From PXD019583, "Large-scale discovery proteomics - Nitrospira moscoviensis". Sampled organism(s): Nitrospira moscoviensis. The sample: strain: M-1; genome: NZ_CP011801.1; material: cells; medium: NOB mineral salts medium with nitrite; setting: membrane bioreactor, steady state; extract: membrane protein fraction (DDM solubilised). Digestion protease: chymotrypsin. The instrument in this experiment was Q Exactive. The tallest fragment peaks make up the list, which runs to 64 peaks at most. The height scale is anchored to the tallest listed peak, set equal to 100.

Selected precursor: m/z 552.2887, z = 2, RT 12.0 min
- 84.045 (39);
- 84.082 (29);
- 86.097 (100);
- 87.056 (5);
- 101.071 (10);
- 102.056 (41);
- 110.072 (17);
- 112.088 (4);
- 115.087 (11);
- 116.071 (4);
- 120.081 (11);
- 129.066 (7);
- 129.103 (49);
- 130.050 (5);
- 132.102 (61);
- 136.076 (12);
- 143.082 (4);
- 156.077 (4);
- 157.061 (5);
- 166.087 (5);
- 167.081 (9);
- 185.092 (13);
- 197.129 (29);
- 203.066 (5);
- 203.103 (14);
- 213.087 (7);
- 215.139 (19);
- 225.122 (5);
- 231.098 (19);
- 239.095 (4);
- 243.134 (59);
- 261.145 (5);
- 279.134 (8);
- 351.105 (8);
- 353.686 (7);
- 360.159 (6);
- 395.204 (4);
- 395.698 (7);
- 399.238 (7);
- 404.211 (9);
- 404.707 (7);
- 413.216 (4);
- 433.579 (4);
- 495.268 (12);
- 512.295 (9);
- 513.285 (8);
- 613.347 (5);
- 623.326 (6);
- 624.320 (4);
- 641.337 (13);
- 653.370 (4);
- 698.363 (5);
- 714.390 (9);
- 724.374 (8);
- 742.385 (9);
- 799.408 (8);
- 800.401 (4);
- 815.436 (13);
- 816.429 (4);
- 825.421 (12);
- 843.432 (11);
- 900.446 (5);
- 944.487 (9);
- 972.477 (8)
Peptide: EIRNQTTEL, 0.99
Formula: C45H78N14O18
Intensity explained: 64%
Bonds covered: 7 of 8
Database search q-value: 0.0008
Protein's organism: Nitrospira moscoviensis
Neutral mass: 1102.563 Da
Termini: one end was not made by the enzyme
Residues whose order the peaks leave open: E1-I2
Peak labels: y1 132.102, y2 261.145, b2 243.134, b3 399.238, b4 513.285, b5 641.337, b6 742.385, b7 843.432, b8 972.477, b2-H2O 225.122, b4-H2O 495.268, b5-H2O 623.326, b6-H2O 724.374, b7-H2O 825.421, b7-H2O^2 413.216, a1 102.056, a2 215.139, a5 613.347, a6 714.390, a7 815.436, a8 944.487, int. TT-H2O 185.092, int. TT 203.103, int. TE-H2O 213.087, int. TE 231.098, int. IRNQ 512.295, Imm-E-H2O 84.045, Imm-L/I 86.097, Imm-N 87.056, Imm-Q 101.071, Imm-R-NH3 112.088